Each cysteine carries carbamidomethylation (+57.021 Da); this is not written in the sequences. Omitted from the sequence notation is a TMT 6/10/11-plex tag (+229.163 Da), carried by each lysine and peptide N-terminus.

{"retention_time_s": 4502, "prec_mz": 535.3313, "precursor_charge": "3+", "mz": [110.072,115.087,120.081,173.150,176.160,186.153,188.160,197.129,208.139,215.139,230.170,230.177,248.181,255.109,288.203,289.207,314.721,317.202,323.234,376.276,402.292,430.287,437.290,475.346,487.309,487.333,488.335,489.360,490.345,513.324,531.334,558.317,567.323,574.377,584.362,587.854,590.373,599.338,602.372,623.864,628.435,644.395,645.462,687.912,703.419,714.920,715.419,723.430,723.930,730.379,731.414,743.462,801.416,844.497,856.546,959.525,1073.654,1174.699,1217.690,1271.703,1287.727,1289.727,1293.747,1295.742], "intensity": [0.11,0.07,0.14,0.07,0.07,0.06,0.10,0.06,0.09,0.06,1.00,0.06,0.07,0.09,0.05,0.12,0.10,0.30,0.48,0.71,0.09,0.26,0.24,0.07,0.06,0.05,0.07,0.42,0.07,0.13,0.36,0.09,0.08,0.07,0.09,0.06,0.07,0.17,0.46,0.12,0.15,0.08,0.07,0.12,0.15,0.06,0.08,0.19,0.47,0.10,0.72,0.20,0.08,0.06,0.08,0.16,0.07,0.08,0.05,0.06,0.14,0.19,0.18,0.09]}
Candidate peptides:
  SLTAEIDRLK - confident, 99%
Chemical formula: C65[13C]8H128N16[15N]2O21; Monoisotopic mass: 1602.9711 Da; Precursor mass error: +0.6 ppm; Explained intensity: 66%; Species: Homo sapiens
Ion assignments:
whole tag 230.170
b5 731.414
y1 376.276
y3^2 323.234
b4 602.372
y2 489.360
b3 531.334
b1 317.202
b2 430.287
y5^2 437.290
y4-17 743.462
b7 959.525
y3-17 628.435
a5 703.419
b3-18 513.324
a1 289.207
y3-17^2 314.721
a2 402.292
b4-18 584.362
b8^2 558.317
y8 1174.699
y9^2 644.395
y5-17 856.546
a4 574.377
y3 645.462
y7 1073.654
LT internal 215.139
y8^2 587.854
LT-18 internal 197.129
b6 844.497

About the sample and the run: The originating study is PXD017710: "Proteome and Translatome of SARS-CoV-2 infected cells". The origin of the sample is Homo sapiens. Sample conditions: run type: fraction series; material: cells; fraction: 5. The peptides come from proteins digested with trypsin. Fragmentation: HCD; instrument: Q Exactive HF.